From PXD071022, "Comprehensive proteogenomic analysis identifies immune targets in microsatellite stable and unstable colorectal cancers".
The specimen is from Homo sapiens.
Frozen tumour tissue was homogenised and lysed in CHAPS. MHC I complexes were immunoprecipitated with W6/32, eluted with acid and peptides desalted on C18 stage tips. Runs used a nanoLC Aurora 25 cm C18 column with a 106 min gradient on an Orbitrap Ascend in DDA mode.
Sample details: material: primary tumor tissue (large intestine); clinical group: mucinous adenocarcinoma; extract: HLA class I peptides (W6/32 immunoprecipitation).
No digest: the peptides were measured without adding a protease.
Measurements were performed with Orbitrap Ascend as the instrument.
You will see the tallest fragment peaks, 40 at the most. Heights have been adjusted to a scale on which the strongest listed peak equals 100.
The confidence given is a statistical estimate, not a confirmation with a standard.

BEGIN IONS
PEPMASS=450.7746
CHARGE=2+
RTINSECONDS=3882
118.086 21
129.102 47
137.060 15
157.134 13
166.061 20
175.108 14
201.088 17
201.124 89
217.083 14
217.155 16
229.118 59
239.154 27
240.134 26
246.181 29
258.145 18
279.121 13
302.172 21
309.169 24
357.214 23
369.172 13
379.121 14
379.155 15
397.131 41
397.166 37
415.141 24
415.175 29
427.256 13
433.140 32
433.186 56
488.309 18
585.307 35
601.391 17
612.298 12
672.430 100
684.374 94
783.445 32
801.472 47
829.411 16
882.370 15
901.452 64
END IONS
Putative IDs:
1. VEAILEKV (99%)
Modifications: none
Mass error: +2.1 ppm
Explained intensity: 34%
Bonds covered: 6 of 7
Species: Homo sapiens
Peak labels: 118.086 is y(1), 201.124 is a(2), 229.118 is b(2), 246.181 is y(2), 357.214 is y(3)-H2O, 427.256 is internal-EAIL, 488.309 is y(4), 601.391 is y(5), 672.430 is y(6), 801.472 is y(7)